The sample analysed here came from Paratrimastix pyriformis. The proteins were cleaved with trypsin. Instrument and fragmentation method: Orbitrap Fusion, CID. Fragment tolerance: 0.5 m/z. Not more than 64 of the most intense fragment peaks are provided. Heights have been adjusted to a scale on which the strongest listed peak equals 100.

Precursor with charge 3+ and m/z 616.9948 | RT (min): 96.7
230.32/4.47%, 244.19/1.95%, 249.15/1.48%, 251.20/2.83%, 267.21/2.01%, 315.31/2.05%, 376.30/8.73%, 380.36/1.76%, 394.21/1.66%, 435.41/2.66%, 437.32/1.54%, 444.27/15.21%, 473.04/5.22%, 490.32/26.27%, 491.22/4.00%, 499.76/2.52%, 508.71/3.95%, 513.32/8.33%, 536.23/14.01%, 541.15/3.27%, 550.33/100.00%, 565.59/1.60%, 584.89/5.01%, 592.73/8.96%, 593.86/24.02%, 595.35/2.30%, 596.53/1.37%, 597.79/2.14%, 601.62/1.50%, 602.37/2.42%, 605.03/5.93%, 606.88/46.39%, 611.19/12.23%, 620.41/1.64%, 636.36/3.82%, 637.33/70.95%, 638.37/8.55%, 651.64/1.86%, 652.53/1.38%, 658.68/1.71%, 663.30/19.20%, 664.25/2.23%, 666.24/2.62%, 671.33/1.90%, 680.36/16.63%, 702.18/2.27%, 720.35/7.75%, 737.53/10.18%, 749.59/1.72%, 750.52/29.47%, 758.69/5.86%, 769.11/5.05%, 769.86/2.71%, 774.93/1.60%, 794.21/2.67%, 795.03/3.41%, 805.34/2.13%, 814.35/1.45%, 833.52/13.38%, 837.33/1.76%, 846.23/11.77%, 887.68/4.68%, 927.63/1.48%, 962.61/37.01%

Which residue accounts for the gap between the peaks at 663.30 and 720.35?
Taking the difference yields 57.05, in agreement with glycine (G), residue mass 57.02.

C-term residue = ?
The residue is lysine (K).

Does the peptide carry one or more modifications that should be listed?
Yes. On the peptide: a TMT 6/10/11-plex tag on the N-terminus, carbamidomethylation on C3 and a TMT 6/10/11-plex tag on K12.

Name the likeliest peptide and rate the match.
[+229.1629]-ASC[+57.0215]DGIEHLFNK[+229.1629]
ID confidence: 99%

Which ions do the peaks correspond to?
376.30 -> y1, 444.27 -> y5++, 490.32 -> y2, 491.22 -> y2 isotope, 550.33 -> b8++, 584.89 -> y8-H2O++, 593.86 -> y8++, 597.79 -> b9-H2O++, 606.88 -> b9++, 611.19 -> p-H2O+++, 637.33 -> y3, 638.37 -> y3 isotope, 663.30 -> b4, 664.25 -> b4 isotope, 680.36 -> b10++, 720.35 -> b5, 737.53 -> b11++, 750.52 -> y4, 833.52 -> b6, 887.68 -> y5, 962.61 -> b7

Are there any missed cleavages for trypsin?
The peptide contains none.

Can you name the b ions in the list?
b4, b5, b6, b7, b8, b9, b10 and b11.

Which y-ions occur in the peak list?
y1, y2, y3, y4, y5 and y8.

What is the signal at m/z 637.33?
The signal at m/z 637.33 corresponds to y3, namely the last 3 residues (FNK), charge 1+.